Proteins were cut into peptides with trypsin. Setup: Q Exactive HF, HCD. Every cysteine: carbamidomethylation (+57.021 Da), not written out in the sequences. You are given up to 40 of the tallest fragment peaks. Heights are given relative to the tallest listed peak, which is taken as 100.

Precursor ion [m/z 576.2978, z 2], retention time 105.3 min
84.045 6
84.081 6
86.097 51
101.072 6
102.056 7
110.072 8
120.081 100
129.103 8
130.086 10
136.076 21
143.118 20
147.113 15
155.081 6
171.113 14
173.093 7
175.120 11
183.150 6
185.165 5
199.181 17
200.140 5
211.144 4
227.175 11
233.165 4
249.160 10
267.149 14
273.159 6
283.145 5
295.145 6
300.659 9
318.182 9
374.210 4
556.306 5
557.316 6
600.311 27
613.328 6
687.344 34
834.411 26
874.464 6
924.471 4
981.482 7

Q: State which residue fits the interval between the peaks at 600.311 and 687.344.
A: Observed 87.033, residue mass 87.032, matched to serine (S).

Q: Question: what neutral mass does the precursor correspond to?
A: Applying (m/z − 1.00728) × 2 yields 1150.581 Da.

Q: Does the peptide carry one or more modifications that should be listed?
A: No, nothing to report.

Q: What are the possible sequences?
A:
#1 GLFFSPEQAR (prob. 0.99)

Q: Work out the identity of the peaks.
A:
84.045 E-H2O immonium
86.097 L/I immonium
101.072 Q immonium
102.056 E immonium
120.081 F immonium
143.118 a2+
171.113 b2+
175.120 y1+
267.149 internal FF-CO
295.145 internal FF
300.659 y5++
318.182 b3+
600.311 y5+
687.344 y6+
834.411 y7+
981.482 y8+

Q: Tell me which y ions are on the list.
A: y1, y5, y6, y7 and y8.

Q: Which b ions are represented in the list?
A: b2 and b3.

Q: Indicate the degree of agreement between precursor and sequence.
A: theoretical_mz=576.2958; error=+3.4 ppm.

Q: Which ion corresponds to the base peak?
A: m/z 120.081 is assigned as F immonium, that is, the immonium ion of phenylalanine.